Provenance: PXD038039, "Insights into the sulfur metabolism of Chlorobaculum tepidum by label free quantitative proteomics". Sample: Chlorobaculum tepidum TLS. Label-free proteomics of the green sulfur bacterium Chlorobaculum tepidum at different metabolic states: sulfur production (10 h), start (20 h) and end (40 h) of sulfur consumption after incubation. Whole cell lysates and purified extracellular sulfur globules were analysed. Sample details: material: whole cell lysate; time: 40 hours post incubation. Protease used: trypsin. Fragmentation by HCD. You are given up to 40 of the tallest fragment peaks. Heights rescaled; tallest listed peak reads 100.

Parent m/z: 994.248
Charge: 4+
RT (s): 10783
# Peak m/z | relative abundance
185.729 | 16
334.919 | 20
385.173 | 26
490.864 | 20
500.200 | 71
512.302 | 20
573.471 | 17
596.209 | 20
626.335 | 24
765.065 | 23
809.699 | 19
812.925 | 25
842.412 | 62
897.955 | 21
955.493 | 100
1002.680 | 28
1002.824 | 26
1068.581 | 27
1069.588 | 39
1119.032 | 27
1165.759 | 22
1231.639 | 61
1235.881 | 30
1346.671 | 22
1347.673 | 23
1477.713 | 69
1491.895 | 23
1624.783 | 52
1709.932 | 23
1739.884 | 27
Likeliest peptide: LKETVNRLPDGSWQLPSAEDIFMDYLLSENHSIR
Assignment confidence: fairly high
Chemical formula: C176H273N47O56S; Calculated mass: 3972.9680 Da; Matched intensity: 60%; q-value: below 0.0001; Protein: Uncharacterized protein (CT0398, Q8KFC9); Location: 379-412; Organism: Chlorobaculum tepidum; Order not shown by the fragments: L1-Q14, P16-I21, S28-E29, N30-R34
Assigned peaks:
y5	626.335
y7	842.412
y8	955.493
y9	1068.581
y10	1231.639
y11	1346.671
y12	1477.713
y13	1624.783
y19^2	1119.032
b14^2	812.925
internal-PSAE	385.173
internal-PSAED	500.200
y11 iso1	1347.673